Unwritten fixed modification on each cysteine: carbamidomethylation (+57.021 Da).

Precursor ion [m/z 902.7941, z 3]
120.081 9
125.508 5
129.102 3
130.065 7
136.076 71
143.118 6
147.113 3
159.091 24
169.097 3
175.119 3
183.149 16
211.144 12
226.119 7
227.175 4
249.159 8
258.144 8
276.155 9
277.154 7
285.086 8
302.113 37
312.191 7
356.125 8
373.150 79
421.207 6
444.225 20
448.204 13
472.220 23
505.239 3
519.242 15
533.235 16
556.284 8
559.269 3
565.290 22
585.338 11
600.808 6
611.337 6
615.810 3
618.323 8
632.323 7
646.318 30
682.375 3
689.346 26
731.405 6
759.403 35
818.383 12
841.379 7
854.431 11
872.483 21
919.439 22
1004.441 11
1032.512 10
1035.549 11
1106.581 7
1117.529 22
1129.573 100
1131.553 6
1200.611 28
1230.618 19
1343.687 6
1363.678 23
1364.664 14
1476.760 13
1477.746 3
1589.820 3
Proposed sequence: WDAVPGASGYLILYAPLTEGLAGDEK (secure, 99%)
PTMs: none; Error: +0.6 ppm; Backbone bonds with an ion: 19 of 25; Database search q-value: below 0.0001; From protein: Collagen alpha-1(XIV) chain (COL14A1, Q05707); Protein positions: 463-488; Observed mass: 2705.360 Da
Labelled peaks: 147.113 -> y(1) | 276.155 -> y(2) | 448.204 -> y(4) | 519.242 -> y(5) | 632.323 -> y(6) | 689.346 -> y(7) | 818.383 -> y(8) | 919.439 -> y(9) | 1032.512 -> y(10) | 1129.573 -> y(11) | 565.290 -> y(11) 2+ | 1200.611 -> y(12) | 600.808 -> y(12) 2+ | 1363.678 -> y(13) | 1476.760 -> y(14) | 302.113 -> b(2) | 373.150 -> b(3) | 472.220 -> b(4) | 841.379 -> b(9) | 1004.441 -> b(10) | 1117.529 -> b(11) | 1230.618 -> b(12) | 1343.687 -> b(13) | 129.102 -> y(1)-H2O | 258.144 -> y(2)-H2O | 556.284 -> y(11)-H2O 2+ | 444.225 -> a(4) | 169.097 -> internal AP | 183.149 -> internal PL-CO | 211.144 -> internal PL | 226.119 -> internal PGA | 227.175 -> internal LI | 249.159 -> internal YL-CO | 277.154 -> internal YL | 312.191 -> internal PLT | 421.207 -> internal SGYL | 533.235 -> internal PGASGY | 611.337 -> internal PLTEGL | 136.076 -> immonium Y | 159.091 -> immonium W

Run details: Sampled organism(s): Homo sapiens. Experimental condition: material: tumor tissue; clinical group: papillary craniopharyngioma. Digestion of the proteins employed trypsin. Note that the data were acquired on Q Exactive Plus with HCD fragmentation.